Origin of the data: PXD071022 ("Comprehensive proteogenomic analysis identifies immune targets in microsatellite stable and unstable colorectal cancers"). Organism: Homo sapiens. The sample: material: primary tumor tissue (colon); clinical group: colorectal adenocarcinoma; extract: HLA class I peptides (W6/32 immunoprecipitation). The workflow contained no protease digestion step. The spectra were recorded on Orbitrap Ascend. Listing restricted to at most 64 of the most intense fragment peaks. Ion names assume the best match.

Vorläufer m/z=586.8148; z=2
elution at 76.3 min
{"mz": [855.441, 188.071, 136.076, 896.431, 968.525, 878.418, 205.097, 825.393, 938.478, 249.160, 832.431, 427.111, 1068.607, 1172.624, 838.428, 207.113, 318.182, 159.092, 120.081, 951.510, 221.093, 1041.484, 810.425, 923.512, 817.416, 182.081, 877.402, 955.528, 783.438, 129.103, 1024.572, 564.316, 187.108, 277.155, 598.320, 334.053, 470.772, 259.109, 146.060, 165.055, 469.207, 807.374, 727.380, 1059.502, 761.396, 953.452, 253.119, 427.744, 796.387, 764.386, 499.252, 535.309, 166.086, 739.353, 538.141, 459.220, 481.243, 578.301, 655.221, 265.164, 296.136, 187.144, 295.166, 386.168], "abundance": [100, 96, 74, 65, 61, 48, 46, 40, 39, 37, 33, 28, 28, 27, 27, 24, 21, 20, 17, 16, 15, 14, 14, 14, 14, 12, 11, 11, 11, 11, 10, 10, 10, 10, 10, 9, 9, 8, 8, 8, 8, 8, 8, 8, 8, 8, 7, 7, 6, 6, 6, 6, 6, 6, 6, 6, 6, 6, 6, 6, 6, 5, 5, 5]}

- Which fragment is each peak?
  120.08	immonium F
159.09	immonium W
205.10	y1+
296.14	b3+
318.18	y2+
481.24	b5+
578.30	precursor-NH3++
727.38	b7+
838.43	b8-NH3+
855.44	b8+
951.51	b9-NH3+
968.53	b9+

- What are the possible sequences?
  GTHKGFVQIW, near certain

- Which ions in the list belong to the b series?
  b3, b5, b7, b8 and b9.

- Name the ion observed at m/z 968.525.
  You are looking at b9+ at m/z 968.525, which corresponds to the first 9 residues (GTHKGFVQI), charge 1+.

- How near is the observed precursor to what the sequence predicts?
  Theoretical m/z = 586.8142, thus error = +1.0 ppm.

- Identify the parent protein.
  Fizzy-related protein homolog (FZR1, Q9UM11), residues 247 to 256.